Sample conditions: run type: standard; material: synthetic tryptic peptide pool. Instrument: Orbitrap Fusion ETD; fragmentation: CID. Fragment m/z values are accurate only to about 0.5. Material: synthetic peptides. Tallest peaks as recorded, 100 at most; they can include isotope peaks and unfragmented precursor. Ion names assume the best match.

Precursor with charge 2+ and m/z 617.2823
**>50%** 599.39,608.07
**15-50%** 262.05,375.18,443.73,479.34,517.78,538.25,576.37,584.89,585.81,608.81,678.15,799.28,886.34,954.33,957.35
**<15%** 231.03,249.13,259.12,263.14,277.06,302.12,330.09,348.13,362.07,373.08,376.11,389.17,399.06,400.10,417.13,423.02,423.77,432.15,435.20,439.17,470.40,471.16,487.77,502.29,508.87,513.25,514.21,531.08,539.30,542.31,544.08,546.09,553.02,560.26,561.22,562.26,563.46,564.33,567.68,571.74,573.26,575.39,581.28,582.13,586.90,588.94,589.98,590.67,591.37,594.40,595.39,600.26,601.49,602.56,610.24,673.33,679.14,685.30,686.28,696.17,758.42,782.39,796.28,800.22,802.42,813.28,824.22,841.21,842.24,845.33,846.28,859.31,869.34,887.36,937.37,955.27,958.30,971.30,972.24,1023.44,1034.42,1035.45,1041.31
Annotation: a2 249.13, b2-18 259.12, y2 262.05, b2 277.06, b3-18 330.09, b3 348.13, y3 375.18, y3 isotope 376.11, b4-18 417.13, b4 435.20, y7^2 443.73, y8-18^2 470.40, y8^2 479.34, y4 538.25, y4 isotope 539.30, y9^2 553.02, p-18^2 608.07, b6-18 678.15, y5 685.30, y5 isotope 686.28, b6 696.17, y6 799.28, y6 isotope 800.22, b7-18 841.21, b7 859.31, y7-17 869.34, y7 886.34, y7 isotope 887.36, b8-18 954.33, y8 957.35, y8 isotope 958.30
Putative peptide: EFASNM[Oxidation]YLSR
Conf.: 99%
PTMs: oxidation on M6; Chemical formula: C53H80N14O18S; Theoretical neutral mass: 1232.5496 Da; Error: +0.4 ppm; Matched intensity: 49%; Cleavages seen: 8 of 9; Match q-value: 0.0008; Precursor neutral mass: 1232.550 Da; Order taken from the database: S9-R10